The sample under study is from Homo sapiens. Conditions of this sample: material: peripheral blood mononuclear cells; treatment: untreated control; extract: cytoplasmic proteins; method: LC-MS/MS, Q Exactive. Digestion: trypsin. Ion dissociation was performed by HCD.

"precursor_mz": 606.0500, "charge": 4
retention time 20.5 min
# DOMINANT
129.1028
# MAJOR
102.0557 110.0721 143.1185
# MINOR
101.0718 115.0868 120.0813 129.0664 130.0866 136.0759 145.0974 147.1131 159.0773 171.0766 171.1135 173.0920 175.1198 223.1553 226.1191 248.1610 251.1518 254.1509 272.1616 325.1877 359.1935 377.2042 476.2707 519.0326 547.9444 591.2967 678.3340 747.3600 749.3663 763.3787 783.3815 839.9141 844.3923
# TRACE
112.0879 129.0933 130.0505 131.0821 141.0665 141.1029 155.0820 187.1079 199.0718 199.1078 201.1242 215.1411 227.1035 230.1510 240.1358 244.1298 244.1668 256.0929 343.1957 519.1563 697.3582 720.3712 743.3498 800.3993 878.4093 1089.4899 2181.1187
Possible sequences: {"AVTAIEKQREENSSEASDVETK": "99%"}
Formula: C98H165N29O42
Matched intensity: 54%
Cleavages seen: 11 of 21
Protein match: Nesprin-2 (SYNE2, Q8WXH0)
Residues whose order the peaks leave open: A1-V2, I5-S14
Annotation:
  147.11 y1
  248.16 y2
  377.20 y3
  476.27 y4
  591.30 y5
  678.33 y6
  749.37 y7
  878.41 y8
  171.11 b2
  272.16 b3
  343.20 b4
  129.10 y1-H2O
  130.09 y1-NH3
  230.15 y2-H2O
  359.19 y3-H2O
  254.15 b3-H2O
  325.19 b4-H2O
  720.37 b13-NH3^2
  763.38 b14-H2O^2
  143.12 a2
  244.17 a3
  101.07 Q immonium
  102.06 E immonium
  112.09 R-NH3 immonium